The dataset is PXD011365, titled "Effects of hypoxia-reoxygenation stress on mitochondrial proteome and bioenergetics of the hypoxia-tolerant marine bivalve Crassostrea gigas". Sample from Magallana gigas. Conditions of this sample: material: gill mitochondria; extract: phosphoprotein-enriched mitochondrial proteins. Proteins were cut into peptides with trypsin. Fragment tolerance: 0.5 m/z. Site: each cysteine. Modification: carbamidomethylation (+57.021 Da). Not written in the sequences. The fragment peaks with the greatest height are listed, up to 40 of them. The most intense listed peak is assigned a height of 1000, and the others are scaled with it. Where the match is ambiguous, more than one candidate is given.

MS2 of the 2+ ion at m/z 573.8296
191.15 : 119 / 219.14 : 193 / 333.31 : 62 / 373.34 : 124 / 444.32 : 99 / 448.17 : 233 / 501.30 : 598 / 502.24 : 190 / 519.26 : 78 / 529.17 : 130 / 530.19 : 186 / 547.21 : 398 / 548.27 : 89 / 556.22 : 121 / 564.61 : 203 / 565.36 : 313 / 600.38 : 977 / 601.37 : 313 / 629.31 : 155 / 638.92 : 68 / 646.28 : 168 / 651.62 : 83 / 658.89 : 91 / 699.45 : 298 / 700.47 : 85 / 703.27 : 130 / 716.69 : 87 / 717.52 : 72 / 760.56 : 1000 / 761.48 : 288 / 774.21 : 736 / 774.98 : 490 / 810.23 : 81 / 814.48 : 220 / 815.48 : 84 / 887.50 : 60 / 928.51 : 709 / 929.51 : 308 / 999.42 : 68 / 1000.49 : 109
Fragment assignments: 373.34 y3 +LLK | 444.32 y4 +A | 501.30 y5 +G | 600.38 y6 +V | 699.45 y7 +V | 814.48 y8 +D | 928.51 y9 +N | 999.42 y10 +A | 219.14 b2 +FA | 333.31 b3 +N | 448.17 b4 +D | 547.21 b5 +V | 646.28 b6 +V | 703.27 b7 +G | 774.21 b8 +A | 887.50 b9 +L | 1000.49 b10 +L | 529.17 b5-H2O | 530.19 b5-NH3 | 629.31 b6-NH3 | 191.15 a2 | 519.26 a5 | 564.61 precursor-H2O^2 | 502.24 y5+i | 548.27 b5+i | 601.37 y6+i | 700.47 y7+i | 815.48 y8+i | 929.51 y9+i
Putative IDs:
  FANDVVGALLK - 0.99
Mods: none
Formula: C53H87N13O15
Monoisotopic mass: 1145.6445 Da
Precursor error: +0.2 ppm
Share of listed intensity explained: 73%
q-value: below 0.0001
Neutral mass: 1145.645 Da